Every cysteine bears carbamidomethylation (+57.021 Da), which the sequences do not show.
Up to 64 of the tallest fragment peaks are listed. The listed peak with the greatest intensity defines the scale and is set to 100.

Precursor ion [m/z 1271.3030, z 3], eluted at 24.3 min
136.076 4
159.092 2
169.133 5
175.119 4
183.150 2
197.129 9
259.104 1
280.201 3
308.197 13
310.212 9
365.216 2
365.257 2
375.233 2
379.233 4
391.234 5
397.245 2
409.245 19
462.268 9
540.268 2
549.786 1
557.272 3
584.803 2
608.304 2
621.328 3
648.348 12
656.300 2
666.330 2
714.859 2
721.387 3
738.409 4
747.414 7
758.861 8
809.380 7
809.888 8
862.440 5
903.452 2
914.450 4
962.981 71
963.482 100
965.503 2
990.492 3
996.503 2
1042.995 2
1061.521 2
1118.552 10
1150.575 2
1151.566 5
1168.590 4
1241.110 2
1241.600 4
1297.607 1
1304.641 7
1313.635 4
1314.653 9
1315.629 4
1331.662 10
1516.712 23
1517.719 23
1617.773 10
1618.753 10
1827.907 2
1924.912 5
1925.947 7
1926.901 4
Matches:
- SNGLGPVLSGNTAYPVISCPPITPDWGAQDVWSSLR [99%]
Modified residues: only the fixed ones
Formula: C170H259N45O53S
Explained intensity: 87%
Bonds covered: 20 of 35
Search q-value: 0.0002
Protein: Bifunctional phosphoribosylaminoimidazole carboxylase/phosphoribosylaminoimidazole succinocarboxamide synthetase (Paics, Q9DCL9)
Residues: 332-367
Species: Mus musculus
Neutral mass: 3810.887 Da
Peak labels:
- y17++ M+1, 963.482
- y17++, 962.981
- y13 M+1, 1517.719
- y13, 1516.712
- internal-PPIT, 409.245
- internal-PPI, 308.197
- y5, 648.348
- y10, 1118.552
- b14, 1331.662
- y14, 1617.773
- internal-PV, 197.129
- internal-PVL, 310.212
- y4, 462.268
- b14-NH3, 1314.653
- y13++, 758.861
- y14++ M+1, 809.888
- y11, 1304.641
- y14++, 809.380
- y6, 747.414
- internal-PV-CO, 169.133
- b13-NH3, 1151.566
- y7, 862.440
- b14-H2O, 1313.635
- immonium Y, 136.076
- b8, 738.409
- b13, 1168.590
- y16++, 914.450
- y1, 175.119
- b8-NH3, 721.387
- internal-PVISC, 557.272
- y8, 990.492
- internal-PPITPD, 621.328
- y18++, 1042.995
- y9, 1061.521
- b13-H2O, 1150.575
- y22++, 1241.110
- internal-PVLS, 397.245
- b7-NH3, 608.304
- y3, 375.233
- immonium W, 159.092
- y16, 1827.907
- b11, 996.503
- b3, 259.104

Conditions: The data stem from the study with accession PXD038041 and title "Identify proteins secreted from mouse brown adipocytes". The sample was sourced from Mus musculus. Serum-free conditioned medium (24 h) concentrated with 3-kDa filter; 10 µg SDS-PAGE, <40 kDa region cut into ten bands, in-gel trypsin digestion; nanoLC-MS/MS on Q Exactive, data-dependent top-15. The sample: strain: immortalized brown preadipocytes; material: conditioned medium of differentiated brown adipocytes; medium: serum-free medium, 24 h; extract: 3-kDa concentrated secreted proteins, in-gel tryptic digest. The peptides result from digestion with trypsin. The mass spectrometer used for acquisition was Q Exactive.